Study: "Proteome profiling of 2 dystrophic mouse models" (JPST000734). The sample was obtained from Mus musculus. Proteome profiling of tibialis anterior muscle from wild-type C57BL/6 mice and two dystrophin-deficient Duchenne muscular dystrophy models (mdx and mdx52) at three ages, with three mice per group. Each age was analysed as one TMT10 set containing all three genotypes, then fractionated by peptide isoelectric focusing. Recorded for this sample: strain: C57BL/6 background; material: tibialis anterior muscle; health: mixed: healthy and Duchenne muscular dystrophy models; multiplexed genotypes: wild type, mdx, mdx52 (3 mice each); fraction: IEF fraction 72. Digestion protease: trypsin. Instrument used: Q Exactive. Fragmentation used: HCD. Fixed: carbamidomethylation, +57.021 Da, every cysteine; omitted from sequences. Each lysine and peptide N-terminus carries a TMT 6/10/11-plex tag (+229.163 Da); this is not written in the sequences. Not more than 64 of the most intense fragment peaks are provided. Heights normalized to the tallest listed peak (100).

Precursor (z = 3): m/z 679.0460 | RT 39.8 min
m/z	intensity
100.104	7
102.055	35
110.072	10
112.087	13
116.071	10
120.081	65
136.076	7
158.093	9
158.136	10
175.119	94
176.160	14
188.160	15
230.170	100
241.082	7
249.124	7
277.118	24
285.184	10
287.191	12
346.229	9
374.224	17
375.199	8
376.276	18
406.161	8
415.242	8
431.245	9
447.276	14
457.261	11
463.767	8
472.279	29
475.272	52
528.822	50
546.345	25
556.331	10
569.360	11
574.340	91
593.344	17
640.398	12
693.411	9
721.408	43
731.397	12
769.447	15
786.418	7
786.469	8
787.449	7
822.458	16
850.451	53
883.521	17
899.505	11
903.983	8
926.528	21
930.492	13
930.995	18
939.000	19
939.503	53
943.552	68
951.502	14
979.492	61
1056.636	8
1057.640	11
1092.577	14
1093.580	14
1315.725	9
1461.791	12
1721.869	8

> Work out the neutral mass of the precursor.
That works out to 2034.116 Da: (m/z − 1.00728) × 3.

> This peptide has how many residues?
Residues: 14.

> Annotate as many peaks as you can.
y1 175.119 | y3 375.199 | y6 943.552 | y6^2+ 472.279 | y7 1056.636 | y7^2+ 528.822 | y8^2+ 593.344 | y10 1461.791 | y10^2+ 731.397 | b1 287.191 | b2 374.224 | b3 475.272 | b4 574.340 | b5 721.408 | b6 850.451 | b7 979.492 | b8 1092.577 | y1-NH3 158.093 | y5-NH3^2+ 415.242 | y6-NH3 926.528 | y6-NH3^2+ 463.767 | b3-H2O 457.261 | b4-H2O 556.331 | b11-NH3^2+ 822.458 | a2 346.229 | a3 447.276 | a4 546.345 | a5 693.411 | a7 951.502 | FE-CO internal 249.124 | FE internal 277.118 | FEE internal 406.161 | PNK internal 569.360 | PNKA internal 640.398 | imm(E) 102.055 | imm(R-NH3) 112.087 | imm(F) 120.081 | whole tag 230.170 | b8 isotope 1093.580

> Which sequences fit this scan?
1) GSTVFEELPNKAER 99%